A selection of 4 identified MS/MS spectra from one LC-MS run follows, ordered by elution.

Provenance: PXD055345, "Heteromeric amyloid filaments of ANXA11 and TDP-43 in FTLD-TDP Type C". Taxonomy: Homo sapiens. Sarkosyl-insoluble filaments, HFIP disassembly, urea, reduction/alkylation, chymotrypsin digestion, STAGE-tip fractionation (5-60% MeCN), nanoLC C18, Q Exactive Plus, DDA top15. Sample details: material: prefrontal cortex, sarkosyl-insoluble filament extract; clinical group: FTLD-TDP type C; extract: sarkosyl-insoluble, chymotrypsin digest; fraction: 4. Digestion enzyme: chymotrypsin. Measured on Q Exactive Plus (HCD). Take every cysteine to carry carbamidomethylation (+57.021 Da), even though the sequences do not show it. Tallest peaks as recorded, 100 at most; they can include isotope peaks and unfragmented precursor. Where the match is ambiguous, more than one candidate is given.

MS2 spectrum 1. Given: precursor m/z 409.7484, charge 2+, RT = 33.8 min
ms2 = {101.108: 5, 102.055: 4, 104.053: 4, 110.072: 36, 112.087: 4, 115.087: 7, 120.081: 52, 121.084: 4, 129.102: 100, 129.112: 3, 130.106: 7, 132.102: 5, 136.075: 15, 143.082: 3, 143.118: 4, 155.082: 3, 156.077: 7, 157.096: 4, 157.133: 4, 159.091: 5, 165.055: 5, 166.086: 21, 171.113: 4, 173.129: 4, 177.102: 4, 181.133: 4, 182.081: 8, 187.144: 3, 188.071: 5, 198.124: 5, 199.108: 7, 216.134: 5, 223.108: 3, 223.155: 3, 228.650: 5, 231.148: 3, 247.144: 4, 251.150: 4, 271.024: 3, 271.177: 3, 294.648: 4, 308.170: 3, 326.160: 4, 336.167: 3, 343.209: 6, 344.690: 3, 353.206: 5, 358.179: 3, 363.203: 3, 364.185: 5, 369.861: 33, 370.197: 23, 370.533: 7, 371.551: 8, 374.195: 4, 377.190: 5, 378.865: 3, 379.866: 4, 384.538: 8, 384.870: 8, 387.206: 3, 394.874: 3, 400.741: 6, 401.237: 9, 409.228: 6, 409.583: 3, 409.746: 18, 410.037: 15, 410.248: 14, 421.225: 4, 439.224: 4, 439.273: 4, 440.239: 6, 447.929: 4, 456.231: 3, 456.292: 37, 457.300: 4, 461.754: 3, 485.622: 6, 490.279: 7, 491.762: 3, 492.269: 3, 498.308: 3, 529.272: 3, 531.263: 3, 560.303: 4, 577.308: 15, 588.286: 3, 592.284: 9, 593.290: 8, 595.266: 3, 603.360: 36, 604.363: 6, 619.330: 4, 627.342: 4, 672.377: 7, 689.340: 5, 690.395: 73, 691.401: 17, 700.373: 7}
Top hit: KSFPARL
Conf.: firm
Labelled peaks: 690.40 (y6), 120.08 (imm. F), 456.29 (y4), 603.36 (y5), 409.75 (precursor++), 691.40 (y6 iso1), 410.25 (precursor++ iso1), 401.24 (precursor-NH3++), 199.11 (b2-NH3), 672.38 (y6-H2O), 400.74 (precursor-H2O++), 604.36 (y5 iso1), 132.10 (y1), 198.12 (b2-H2O), 216.13 (b2), 228.65 (y4++), 101.11 (a1), 112.09 (imm. R-NH3), 457.30 (y4 iso1), 121.08 (imm. F iso1), 129.11 (imm. R), 363.20 (b3), 271.18 (y2-NH3)

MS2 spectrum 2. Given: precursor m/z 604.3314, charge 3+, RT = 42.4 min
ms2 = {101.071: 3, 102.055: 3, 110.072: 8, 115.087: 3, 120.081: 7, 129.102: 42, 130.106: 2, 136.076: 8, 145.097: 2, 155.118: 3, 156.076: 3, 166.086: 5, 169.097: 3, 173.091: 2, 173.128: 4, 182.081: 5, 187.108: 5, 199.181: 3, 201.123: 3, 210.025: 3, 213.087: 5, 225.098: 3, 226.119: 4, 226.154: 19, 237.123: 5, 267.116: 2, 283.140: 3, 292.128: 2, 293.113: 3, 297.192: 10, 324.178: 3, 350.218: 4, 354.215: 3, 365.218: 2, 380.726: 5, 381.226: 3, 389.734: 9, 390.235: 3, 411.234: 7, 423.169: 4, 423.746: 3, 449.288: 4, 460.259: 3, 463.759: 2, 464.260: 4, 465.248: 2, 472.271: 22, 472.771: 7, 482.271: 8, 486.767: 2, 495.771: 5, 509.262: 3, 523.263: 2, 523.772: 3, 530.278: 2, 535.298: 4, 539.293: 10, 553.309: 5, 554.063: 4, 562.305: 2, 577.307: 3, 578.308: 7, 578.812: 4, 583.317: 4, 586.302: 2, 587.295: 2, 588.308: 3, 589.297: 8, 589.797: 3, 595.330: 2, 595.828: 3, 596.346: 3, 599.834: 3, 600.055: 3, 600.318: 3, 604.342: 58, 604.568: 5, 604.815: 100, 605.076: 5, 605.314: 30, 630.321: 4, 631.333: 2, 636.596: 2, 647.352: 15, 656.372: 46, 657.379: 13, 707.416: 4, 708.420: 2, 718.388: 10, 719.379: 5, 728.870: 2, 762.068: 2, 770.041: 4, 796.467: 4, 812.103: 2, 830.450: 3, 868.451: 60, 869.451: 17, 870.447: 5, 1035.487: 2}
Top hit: LLARSDPDPKAPANKAF
Conf.: firm
Labelled peaks: 868.45 (b8), 656.37 (b6), 472.27 (y9++), 869.45 (b8 iso1), 647.35 (y6), 657.38 (b6 iso1), 718.39 (y7), 297.19 (PKA internal), 482.27 (PANKA internal), 120.08 (imm. F), 411.23 (PANK internal), 578.31 (y11++), 472.77 (y9++ iso1), 166.09 (y1), 237.12 (y2), 870.45 (b8 iso2), 578.81 (y11++ iso1), 630.32 (y6-NH3), 199.18 (a2), 423.75 (y8++), 324.18 (y6++), 283.14 (PAN internal), 463.76 (y9-NH3++), 365.22 (y3)

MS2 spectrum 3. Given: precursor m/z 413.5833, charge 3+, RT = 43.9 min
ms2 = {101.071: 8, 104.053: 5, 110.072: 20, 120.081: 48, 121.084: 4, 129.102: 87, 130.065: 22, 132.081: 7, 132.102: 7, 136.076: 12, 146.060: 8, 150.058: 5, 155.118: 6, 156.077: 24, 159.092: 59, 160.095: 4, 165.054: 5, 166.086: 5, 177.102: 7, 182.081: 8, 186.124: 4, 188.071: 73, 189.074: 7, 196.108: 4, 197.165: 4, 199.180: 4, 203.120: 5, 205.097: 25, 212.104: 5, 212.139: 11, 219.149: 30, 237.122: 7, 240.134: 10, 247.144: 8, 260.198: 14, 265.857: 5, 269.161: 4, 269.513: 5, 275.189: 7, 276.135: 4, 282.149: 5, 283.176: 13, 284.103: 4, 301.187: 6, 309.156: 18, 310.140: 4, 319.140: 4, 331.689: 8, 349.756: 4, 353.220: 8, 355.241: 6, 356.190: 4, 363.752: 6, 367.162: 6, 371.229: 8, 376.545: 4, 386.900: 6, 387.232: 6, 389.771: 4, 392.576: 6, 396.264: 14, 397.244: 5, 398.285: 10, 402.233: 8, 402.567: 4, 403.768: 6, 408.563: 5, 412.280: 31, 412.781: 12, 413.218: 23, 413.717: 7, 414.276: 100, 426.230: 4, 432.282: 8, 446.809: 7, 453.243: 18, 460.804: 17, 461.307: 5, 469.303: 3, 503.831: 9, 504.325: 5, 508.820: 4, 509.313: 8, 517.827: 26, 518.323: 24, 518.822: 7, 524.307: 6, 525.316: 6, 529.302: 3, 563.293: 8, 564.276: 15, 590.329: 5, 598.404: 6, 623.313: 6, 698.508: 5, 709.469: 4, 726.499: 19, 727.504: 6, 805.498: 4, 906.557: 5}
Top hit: KTKRVLPPNW
Conf.: good
Labelled peaks: 159.09 (imm. W), 517.83 (b9++), 205.10 (y1), 726.50 (b6), 460.80 (b8++), 212.14 (b2-H2O), 509.31 (b9-NH3++), 403.77 (b7-NH3++), 363.75 (b6++), 727.50 (b6 iso1), 355.24 (b6-NH3++), 461.31 (b8++ iso1), 319.14 (y2), 508.82 (b9-H2O++), 160.10 (imm. W iso1), 709.47 (b6-NH3)

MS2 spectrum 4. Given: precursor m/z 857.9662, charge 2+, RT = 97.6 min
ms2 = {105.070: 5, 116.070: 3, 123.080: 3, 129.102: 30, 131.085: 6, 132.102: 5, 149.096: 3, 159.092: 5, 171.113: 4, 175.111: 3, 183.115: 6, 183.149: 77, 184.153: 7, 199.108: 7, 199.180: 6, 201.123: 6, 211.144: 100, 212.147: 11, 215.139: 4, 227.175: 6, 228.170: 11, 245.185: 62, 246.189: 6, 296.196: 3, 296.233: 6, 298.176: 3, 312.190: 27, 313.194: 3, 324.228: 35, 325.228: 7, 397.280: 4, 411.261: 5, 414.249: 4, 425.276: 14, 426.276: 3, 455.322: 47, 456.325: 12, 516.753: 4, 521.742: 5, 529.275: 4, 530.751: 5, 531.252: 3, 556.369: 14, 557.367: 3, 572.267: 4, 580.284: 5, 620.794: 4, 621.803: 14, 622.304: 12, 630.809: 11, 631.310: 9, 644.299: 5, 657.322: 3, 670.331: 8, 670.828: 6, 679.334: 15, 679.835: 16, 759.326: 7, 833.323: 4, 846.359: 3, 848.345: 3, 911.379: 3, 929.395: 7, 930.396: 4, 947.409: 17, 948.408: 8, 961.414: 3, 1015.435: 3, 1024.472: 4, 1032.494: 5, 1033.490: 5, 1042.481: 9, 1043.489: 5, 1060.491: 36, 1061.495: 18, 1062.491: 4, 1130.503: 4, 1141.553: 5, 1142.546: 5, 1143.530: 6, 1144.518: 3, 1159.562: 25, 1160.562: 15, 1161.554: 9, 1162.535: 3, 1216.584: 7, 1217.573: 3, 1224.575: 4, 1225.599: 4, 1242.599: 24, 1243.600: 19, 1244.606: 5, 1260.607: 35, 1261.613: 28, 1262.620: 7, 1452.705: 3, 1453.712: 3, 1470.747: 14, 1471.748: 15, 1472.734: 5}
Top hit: VKWDDDSTIVTPIIL
Conf.: firm
Labelled peaks: 211.14 (b2-NH3), 245.19 (y2), 455.32 (y4), 1060.49 (b9), 324.23 (PII internal), 1260.61 (b11), 1261.61 (b11 iso1), 312.19 (TPI internal), 1159.56 (b10), 1242.60 (b11-H2O), 1243.60 (b11-H2O iso1), 1061.50 (b9 iso1), 947.41 (b8), 679.84 (b12++ iso1), 679.33 (b12++), 1471.75 (b13 iso1), 1160.56 (b10 iso1), 1470.75 (b13), 621.80 (b11-H2O++), 425.28 (TPII internal), 556.37 (y5), 622.30 (b11-H2O++ iso1), 456.33 (y4 iso1), 212.15 (b2-NH3 iso1), 228.17 (b2), 630.81 (b11++), 631.31 (b11++ iso1), 1042.48 (b9-H2O), 670.33 (b12-H2O++), 948.41 (b8 iso1), 929.40 (b8-H2O), 325.23 (PII internal iso1), 199.11 (TP internal), 1262.62 (b11 iso2), 759.33 (b6), 246.19 (y2 iso1), 670.83 (b12-H2O++ iso1), 227.18 (y2-H2O), 201.12 (VT internal), 1244.61 (b11-H2O iso2), 644.30 (b5), 530.75 (b9++), 1043.49 (b9-H2O iso1), 159.09 (imm. W), 1141.55 (b10-H2O), 580.28 (b10++), 1032.49 (a9), 521.74 (b9-H2O++), 1142.55 (b10-H2O iso1), 1033.49 (a9 iso1), 132.10 (y1), 411.26 (IVTP internal), 529.28 (b4), 1062.49 (b9 iso2), 171.11 (TP-CO internal), 414.25 (b3), 215.14 (TI internal), 930.40 (b8-H2O iso1), 557.37 (y5 iso1), 531.25 (b9++ iso1), 313.19 (TPI internal iso1), 426.28 (TPII internal iso1), 298.18 (VTP internal), 846.36 (b7)